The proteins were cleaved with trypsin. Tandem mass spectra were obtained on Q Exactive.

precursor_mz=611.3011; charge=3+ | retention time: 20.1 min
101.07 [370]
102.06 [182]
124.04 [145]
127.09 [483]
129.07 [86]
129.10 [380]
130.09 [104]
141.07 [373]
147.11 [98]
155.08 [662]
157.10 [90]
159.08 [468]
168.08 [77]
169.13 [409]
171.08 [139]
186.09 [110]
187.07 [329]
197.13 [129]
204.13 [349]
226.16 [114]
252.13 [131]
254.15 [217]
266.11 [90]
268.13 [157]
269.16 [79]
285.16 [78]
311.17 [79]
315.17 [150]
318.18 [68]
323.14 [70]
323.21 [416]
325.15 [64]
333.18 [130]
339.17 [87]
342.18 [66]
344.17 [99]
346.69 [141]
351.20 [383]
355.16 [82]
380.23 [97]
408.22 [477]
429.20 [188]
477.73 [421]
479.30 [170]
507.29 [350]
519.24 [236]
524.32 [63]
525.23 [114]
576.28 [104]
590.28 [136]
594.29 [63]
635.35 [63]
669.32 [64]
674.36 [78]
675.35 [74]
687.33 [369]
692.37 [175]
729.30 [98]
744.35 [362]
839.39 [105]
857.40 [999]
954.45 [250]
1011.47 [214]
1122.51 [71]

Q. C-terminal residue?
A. K = lysine.

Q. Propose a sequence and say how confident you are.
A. GEPGPVGVQGPP(+15.99)GPAGEEGK - 90%

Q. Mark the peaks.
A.
101.07  Q immonium
102.06  E immonium
127.09  internal-PG-CO
129.07  internal-AG
129.10  y1-H2O
130.09  y1-NH3
147.11  y1
155.08  internal-PG
157.10  internal-VG
159.08  a2
169.13  internal-PV-CO
171.08  internal-P(+15.99)G
186.09  internal-QG
187.07  b2
197.13  internal-PV
204.13  y2
252.13  internal-PGP
254.15  internal-GPV
266.11  b3-H2O
268.13  internal-GPP(+15.99)
285.16  internal-GVQ
311.17  internal-GPVG
315.17  y3-H2O
323.14  b4-H2O
325.15  internal-GPP(+15.99)G
333.18  y3
339.17  internal-P(+15.99)GPA
342.18  internal-GVQG
344.17  y7++
351.20  internal-PGPV
355.16  internal-PAGE
408.22  internal-PGPVG
429.20  y9++
477.73  y10++
507.29  internal-PGPVGV
519.24  y5
525.23  internal-P(+15.99)GPAGE
576.28  b7-H2O
590.28  y6
594.29  b7
669.32  y7-H2O
675.35  b8-H2O
687.33  y7
744.35  y8
839.39  y9-H2O
857.40  y9
954.45  y10
1011.47  y11
1122.51  y12-NH3

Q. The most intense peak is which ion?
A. m/z 857.40, ion y9, the last 9 residues (PGPAGEEGK), charge 1+.